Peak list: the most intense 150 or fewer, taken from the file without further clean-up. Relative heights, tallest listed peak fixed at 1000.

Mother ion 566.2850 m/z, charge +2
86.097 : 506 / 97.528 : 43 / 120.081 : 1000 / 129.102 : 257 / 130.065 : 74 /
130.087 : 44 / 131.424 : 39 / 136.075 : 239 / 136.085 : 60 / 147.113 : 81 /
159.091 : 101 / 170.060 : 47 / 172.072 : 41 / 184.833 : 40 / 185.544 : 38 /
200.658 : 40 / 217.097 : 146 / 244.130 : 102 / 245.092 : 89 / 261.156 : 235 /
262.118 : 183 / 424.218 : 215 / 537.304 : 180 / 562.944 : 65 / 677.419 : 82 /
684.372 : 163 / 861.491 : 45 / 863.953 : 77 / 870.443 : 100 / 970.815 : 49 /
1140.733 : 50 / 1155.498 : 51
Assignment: FNWFLYNK
Est. probability: 0.99
Elemental formula: C58H74N12O12; Error: +0.5 ppm; Share of listed intensity explained: 78%; Measured neutral mass: 1130.555 Da; Residues the ladder does not order: F1-N2
Labelled peaks:
147.113	y1
261.156	y2
424.218	y3
537.304	y4
684.372	y5
870.443	y6
262.118	b2
129.102	y1-H2O
130.087	y1-NH3
244.130	y2-NH3
245.092	b2-NH3
86.097	imm(L/I)
120.081	imm(F)
136.075	imm(Y)
159.091	imm(W)

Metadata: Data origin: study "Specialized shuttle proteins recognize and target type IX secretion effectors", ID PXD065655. The sample was sourced from Flavobacterium johnsoniae. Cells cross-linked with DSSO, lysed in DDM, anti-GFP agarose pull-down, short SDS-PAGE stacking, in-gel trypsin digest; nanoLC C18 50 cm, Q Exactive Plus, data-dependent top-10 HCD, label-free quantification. Recorded for this sample: strain: CJ1827 (streptomycin-resistant derivative of ATCC 17061); material: cell lysate; medium: Casitone Yeast Extract (CYE); extract: anti-GFP co-immunoprecipitation after DSSO cross-linking. The digesting enzyme was trypsin. Instrument: Q Exactive Plus. These are deconvoluted peaks, so an ion of higher charge, the precursor included, can appear at its 1+ m/z.